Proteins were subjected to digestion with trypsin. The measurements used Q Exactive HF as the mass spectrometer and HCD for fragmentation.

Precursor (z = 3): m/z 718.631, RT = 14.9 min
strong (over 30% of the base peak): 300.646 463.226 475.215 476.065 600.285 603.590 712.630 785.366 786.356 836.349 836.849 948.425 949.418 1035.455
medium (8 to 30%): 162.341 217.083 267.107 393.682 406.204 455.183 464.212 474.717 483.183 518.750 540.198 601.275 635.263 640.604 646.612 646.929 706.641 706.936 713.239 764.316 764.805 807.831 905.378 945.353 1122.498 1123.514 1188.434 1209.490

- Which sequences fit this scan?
  SEQ(+0.98)HGSSSGSSSSYGQHGSGSR, 90%

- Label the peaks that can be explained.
  y5 at 463.23 | y6 at 600.29 | y8 at 785.37 | y6 2+ at 300.65 | y18 2+ 13C at 836.85 | parent-H2O 3+ at 712.63 | y19 3+ at 603.59 | y10 at 1035.46 | y18 2+ at 836.35 | y9 at 948.43 | y17 2+ at 807.83 | y16 2+ at 764.32 | b10 at 945.35 | b4 at 483.18 | y11 at 1122.50 | b13-H2O at 1188.43 | y4 at 406.20 | b5 at 540.20 | y9 2+ at 474.72 | internal Q(+0.98)H at 267.11 | b2 at 217.08